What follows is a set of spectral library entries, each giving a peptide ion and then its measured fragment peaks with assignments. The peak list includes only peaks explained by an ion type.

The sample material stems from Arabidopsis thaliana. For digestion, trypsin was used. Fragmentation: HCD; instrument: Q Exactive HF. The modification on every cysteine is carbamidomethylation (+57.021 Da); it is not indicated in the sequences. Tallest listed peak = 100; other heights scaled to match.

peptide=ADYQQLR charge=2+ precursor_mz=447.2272
136.075 ... 100 "imm(Y)"
158.092 ... 8 "y1-NH3"
159.076 ... 15 "a2"
175.119 ... 31 "y1"
187.071 ... 11 "b2"
214.155 ... 1 "internal QL-CO"
242.150 ... 1 "internal QL"
251.102 ... 16 "internal DY-CO"
257.124 ... 4 "internal QQ"
271.176 ... 7 "y2-NH3"
279.095 ... 2 "internal DY"
288.202 ... 15 "y2"
292.128 ... 10 "internal YQ"
332.124 ... 1 "b3-H2O"
350.135 ... 1 "b3"
370.209 ... 1 "internal QQL"
398.249 ... 5 "y3-H2O"
399.234 ... 8 "y3-NH3"
407.156 ... 1 "internal DYQ"
416.260 ... 39 "y3"
420.188 ... 3 "internal YQQ"
526.308 ... 5 "y4-H2O"
527.293 ... 27 "y4-NH3"
544.319 ... 44 "y4"
690.353 ... 4 "y5-NH3"
707.381 ... 41 "y5"
804.402 ... 1 "y6-H2O"
805.381 ... 2 "y6-NH3"
822.408 ... 14 "y6"
P(correct): 99%

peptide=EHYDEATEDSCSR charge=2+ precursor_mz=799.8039
136.076 ... 5 "imm(Y)"
158.093 ... 2 "y1-NH3"
175.119 ... 12 "y1"
239.114 ... 12 "a2"
245.125 ... 4 "y2-NH3"
249.098 ... 100 "b2-H2O"
262.151 ... 5 "y2"
267.109 ... 89 "b2"
273.135 ... 8 "internal HY-CO"
279.097 ... 5 "internal YD"
301.129 ... 11 "internal HY"
405.155 ... 2 "y3-NH3"
408.139 ... 2 "internal YDE"
412.162 ... 15 "b3-H2O"
416.155 ... 3 "internal HYD"
422.181 ... 4 "y3"
430.171 ... 23 "b3"
491.202 ... 2 "y4-H2O"
509.215 ... 44 "y4"
527.190 ... 22 "b4-H2O"
545.200 ... 7 "b4"
624.241 ... 16 "y5"
656.236 ... 7 "b5-H2O"
674.239 ... 4 "b5"
727.272 ... 2 "b6-H2O"
735.282 ... 7 "y12++"
753.287 ... 9 "y6"
854.330 ... 21 "y7"
907.351 ... 4 "y8-H2O"
925.368 ... 25 "y8"
1036.404 ... 7 "y9-H2O"
1054.409 ... 27 "y9"
1152.413 ... 2 "y10-NH3"
1169.440 ... 38 "y10"
1314.498 ... 3 "y11-H2O"
1315.496 ... 4 "y11-H2O isotope"
1332.504 ... 53 "y11"
P(correct): 99%

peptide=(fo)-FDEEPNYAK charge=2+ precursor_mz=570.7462
120.081 ... 54 "imm(F)"
129.102 ... 49 "y1-H2O"
130.086 ... 46 "y1-NH3"
136.075 ... 92 "imm(Y)"
147.112 ... 61 "y1"
148.075 ... 32 "a1"
176.070 ... 14 "b1"
200.138 ... 9 "y2-H2O"
218.149 ... 46 "y2"
273.086 ... 15 "b2-H2O"
291.096 ... 71 "b2"
375.165 ... 63 "internal PNY"
381.210 ... 40 "y3"
402.128 ... 18 "b3-H2O"
446.202 ... 22 "internal PNYA"
495.256 ... 22 "y4"
592.307 ... 100 "y5"
703.333 ... 18 "y6-H2O"
721.351 ... 16 "y6"
P(correct): 85%

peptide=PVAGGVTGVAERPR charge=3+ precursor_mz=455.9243
129.065 ... 6 "internal AG"
141.065 ... 4 "internal TG-H2O"
143.117 ... 8 "internal VA-CO"
158.092 ... 5 "y1-NH3"
159.076 ... 4 "internal TG"
169.133 ... 100 "a2"
171.112 ... 7 "internal VA"
173.128 ... 3 "internal VT-CO"
175.119 ... 25 "y1"
183.113 ... 4 "internal VT-H2O"
186.087 ... 16 "internal AGG"
197.128 ... 24 "b2"
201.123 ... 5 "internal VT"
214.118 ... 6 "internal GGV"
240.134 ... 4 "internal GVT-H2O"
255.144 ... 7 "y2-NH3"
258.143 ... 6 "internal GVT"
268.166 ... 4 "b3"
272.171 ... 23 "y2"
285.155 ... 9 "internal VAGG"
315.165 ... 4 "internal GGVT"
392.724 ... 4 "y7++"
411.244 ... 4 "y3-NH3"
428.270 ... 9 "y3"
443.250 ... 10 "y8++"
521.296 ... 7 "y10++"
540.289 ... 4 "y4-NH3"
549.802 ... 19 "y11++"
557.314 ... 3 "y4"
576.316 ... 4 "y12-H2O++"
585.321 ... 52 "y12++"
611.324 ... 16 "y5-NH3"
628.348 ... 13 "y5"
634.855 ... 18 "y13++"
710.393 ... 5 "y6-NH3"
767.416 ... 17 "y7-NH3"
784.440 ... 13 "y7"
868.461 ... 23 "y8-NH3"
885.484 ... 16 "y8"
P(correct): 99%

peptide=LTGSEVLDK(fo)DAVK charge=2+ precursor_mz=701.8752
127.050 ... 11 "internal GS-H2O"
129.102 ... 24 "y1-H2O"
130.086 ... 18 "y1-NH3"
145.060 ... 11 "internal GS"
147.112 ... 37 "y1"
159.076 ... 17 "internal TG"
187.143 ... 89 "a2"
197.128 ... 32 "b2-H2O"
199.071 ... 13 "internal SE-H2O"
201.123 ... 12 "internal EV-CO"
213.159 ... 8 "internal VL"
215.138 ... 62 "b2"
217.082 ... 17 "internal SE"
228.097 ... 21 "internal TGS-H2O"
229.118 ... 15 "internal EV"
246.107 ... 15 "internal TGS"
246.180 ... 14 "y2"
254.149 ... 25 "b3-H2O"
256.092 ... 29 "internal GSE-H2O"
272.123 ... 20 "internal DK(fo)"
274.102 ... 21 "internal GSE"
286.139 ... 10 "internal DAV"
316.148 ... 14 "internal SEV"
317.217 ... 31 "y3"
343.161 ... 21 "internal K(fo)DA"
373.171 ... 16 "internal GSEV"
375.149 ... 19 "internal TGSE"
385.205 ... 15 "internal LDK(fo)"
387.149 ... 27 "internal DK(fo)D"
414.233 ... 8 "y4-H2O"
432.246 ... 27 "y4"
442.229 ... 9 "internal K(fo)DAV"
458.185 ... 29 "internal DK(fo)DA"
470.224 ... 8 "b5-H2O"
500.233 ... 23 "internal LDK(fo)D"
569.292 ... 8 "b6-H2O"
588.333 ... 48 "y5"
816.443 ... 100 "y7"
915.513 ... 53 "y8"
1044.548 ... 15 "y9"
1131.575 ... 12 "y10"
1188.603 ... 44 "y11"
1289.658 ... 12 "y12"
P(correct): 90%